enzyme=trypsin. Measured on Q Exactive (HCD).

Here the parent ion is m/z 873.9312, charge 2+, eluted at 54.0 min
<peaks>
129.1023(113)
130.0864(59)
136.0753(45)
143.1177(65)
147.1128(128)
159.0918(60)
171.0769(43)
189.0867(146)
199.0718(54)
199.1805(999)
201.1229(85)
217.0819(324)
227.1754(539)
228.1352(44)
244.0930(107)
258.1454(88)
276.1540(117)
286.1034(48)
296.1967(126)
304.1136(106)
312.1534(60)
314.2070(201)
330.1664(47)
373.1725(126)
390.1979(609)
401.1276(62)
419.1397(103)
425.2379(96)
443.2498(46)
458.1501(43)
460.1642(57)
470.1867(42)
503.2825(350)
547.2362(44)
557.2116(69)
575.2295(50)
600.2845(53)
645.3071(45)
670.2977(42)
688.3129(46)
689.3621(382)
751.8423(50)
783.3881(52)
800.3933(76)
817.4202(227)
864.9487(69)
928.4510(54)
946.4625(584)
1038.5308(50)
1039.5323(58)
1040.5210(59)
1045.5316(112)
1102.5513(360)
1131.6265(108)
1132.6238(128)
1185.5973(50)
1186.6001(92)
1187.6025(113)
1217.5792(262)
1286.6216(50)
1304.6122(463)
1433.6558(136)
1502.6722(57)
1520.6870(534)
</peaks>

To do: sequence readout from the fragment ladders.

Converting the precursor at m/z 873.9312 (2+) to neutral mass gives 1745.848 Da.

Stepping through the y ions from the C-terminus, beginning from water plus a proton (19.018):
y1 147.1128: +128.0950 = K
y2 276.1540: +129.0412 = E
y3 390.1979: +114.0439 = N
y4 503.2825: +113.0846 = L/I
y5 689.3621: +186.0796 = W
y6 817.4202: +128.0581 = Q
y7 946.4625: +129.0423 = E
y8 1045.5316: +99.0691 = V
y9 1102.5513: +57.0197 = G
y10 1217.5792: +115.0279 = D
y11 1304.6122: +87.0330 = S
y12 1433.6558: +129.0436 = E
y13 1520.6870: +87.0312 = S
Remainder from the last y ion to MH+: 226.17 = possibly L/I + L/I

b ladder as read from the N-terminus, with a proton (1.007) as the base:
b2 227.1754: +226.1681 = possibly L/I + L/I
b3 314.2070: +87.0316 = S
b4 443.2498: +129.0428 = E
b6 645.3071: +202.0573 = possibly D + S (order not shown)

These steps get as far as <gap 226.1681>SESDGVEQWLNEK, leaving the gaps open. L = Leu or Ile.

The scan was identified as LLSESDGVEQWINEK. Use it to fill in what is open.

The gap of 226.1681 is LL, calculated 226.168.
The peptide's calculated mass is 1745.847 Da.

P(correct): 99%
What each peak is: 147.11 y1 +K; 276.15 y2 +E; 390.20 y3 +N; 503.28 y4 +I; 689.36 y5 +W; 817.42 y6 +Q; 946.46 y7 +E; 1045.53 y8 +V; 1102.55 y9 +G; 1217.58 y10 +D; 1304.61 y11 +S; 1433.66 y12 +E; 1520.69 y13 +S; 227.18 b2 +LL; 314.21 b3 +S; 443.25 b4 +E; 645.31 b6 +SD; 129.10 y1-H2O; 130.09 y1-NH3; 258.15 y2-H2O; 373.17 y3-NH3; 800.39 y6-NH3; 928.45 y7-H2O; 600.28 y10-H2O²⁺; 1502.67 y13-H2O; 751.84 y13-H2O²⁺; 296.20 b3-H2O; 425.24 b4-H2O; 783.39 b8-H2O; 199.18 a2; 189.09 internal SE-CO; 199.07 internal SE-H2O; 201.12 internal LS; 217.08 internal SE; 228.14 internal IN; 244.09 internal NE; 286.10 internal SES-H2O; 304.11 internal SES; 312.15 internal LSE-H2O; 330.17 internal LSE; 419.14 internal SESD; 159.09 W immonium